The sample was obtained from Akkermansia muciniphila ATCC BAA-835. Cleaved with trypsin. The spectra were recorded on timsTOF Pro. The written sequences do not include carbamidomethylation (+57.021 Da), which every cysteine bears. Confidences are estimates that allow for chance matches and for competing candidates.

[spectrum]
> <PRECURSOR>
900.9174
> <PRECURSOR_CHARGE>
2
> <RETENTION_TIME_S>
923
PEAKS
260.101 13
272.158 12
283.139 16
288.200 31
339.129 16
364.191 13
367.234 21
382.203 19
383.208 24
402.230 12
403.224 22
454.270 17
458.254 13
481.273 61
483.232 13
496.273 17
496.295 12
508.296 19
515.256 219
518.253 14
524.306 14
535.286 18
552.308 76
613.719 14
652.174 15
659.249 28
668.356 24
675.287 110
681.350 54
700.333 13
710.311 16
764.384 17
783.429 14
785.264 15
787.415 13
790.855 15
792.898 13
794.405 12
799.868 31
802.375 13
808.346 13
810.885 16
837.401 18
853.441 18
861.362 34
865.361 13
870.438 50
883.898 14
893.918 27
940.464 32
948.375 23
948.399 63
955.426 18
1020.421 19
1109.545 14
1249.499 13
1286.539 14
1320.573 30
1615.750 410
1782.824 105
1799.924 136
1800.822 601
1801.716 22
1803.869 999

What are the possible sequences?
#1 NAPVVAETASWCPENR	very strong

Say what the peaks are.
* 283.139 = b3
* 367.234 = APVV internal
* 382.203 = b4
* 481.273 = b5
* 496.273 = PVVAE internal
* 515.256 = y4
* 535.286 = b6-NH3
* 552.308 = b6
* 675.287 = y5
* 681.350 = b7
* 710.311 = y12++
* 764.384 = b8-H2O
* 799.868 = y14-NH3++
* 853.441 = b9
* 861.362 = y6
* 940.464 = b10
* 948.399 = y7
* 1109.545 = b11-NH3
* 1320.573 = y11
* 1615.750 = y14
* 1800.822 = precursor

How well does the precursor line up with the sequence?
Using the theoretical m/z of 900.9203, one obtains an error of -3.2 ppm.